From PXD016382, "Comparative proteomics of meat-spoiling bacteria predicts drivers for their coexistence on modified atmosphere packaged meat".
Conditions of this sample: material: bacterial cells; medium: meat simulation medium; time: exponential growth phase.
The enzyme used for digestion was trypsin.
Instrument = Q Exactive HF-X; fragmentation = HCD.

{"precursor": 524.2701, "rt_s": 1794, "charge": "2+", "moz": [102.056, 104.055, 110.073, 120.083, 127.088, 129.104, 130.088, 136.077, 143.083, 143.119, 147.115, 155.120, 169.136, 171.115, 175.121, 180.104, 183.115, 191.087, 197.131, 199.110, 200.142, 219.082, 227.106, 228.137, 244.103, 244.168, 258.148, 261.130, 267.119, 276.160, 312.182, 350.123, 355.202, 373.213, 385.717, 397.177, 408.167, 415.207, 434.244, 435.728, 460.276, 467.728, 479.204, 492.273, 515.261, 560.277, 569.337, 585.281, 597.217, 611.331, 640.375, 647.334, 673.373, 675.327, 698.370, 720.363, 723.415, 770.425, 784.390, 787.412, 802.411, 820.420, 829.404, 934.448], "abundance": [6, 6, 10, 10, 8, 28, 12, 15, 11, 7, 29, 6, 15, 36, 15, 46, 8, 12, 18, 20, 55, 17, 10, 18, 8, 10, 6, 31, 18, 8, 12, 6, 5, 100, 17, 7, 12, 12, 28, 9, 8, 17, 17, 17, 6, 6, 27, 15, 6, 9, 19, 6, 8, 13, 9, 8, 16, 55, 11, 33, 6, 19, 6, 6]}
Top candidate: LM(+15.99)M(+15.99)APVPEK
Certainty: 99%
Modified residues: oxidation on M2 and oxidation on M3
Elemental formula: C45H78N10O14S2
Calculated monoisotopic mass: 1046.5140 Da
Bond coverage: 7 of 8
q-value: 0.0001
Observed mass: 1046.526 Da
Stretches of unproven order: P5-V6
Peak labels:
mz,ion
373.213,y3
787.412,y7
261.130,b2
147.115,y1
129.104,y1-H2O
569.337,y5
640.375,y6
197.131,b2-CH4SO
479.204,b4
467.728,y8^2+
492.273,p-CH4SO^2+
723.415,y7-CH4SO
675.327,b6
130.088,y1-NH3
408.167,b3
415.207,b4-CH4SO
435.728,y8-CH4SO^2+
611.331,b6-CH4SO
276.160,y2
258.148,y2-H2O
515.261,p-H2O^2+
934.448,y8
102.056,imm(E)
104.055,imm(M)
647.334,a6
355.202,y3-H2O
Probably mixed in: SMMITGDHR, 2+, precursor 524.25. Ions: y1 175.121, b2 219.082, y2 312.182, b3 350.123, y5 585.281, y6 698.370, y7 829.404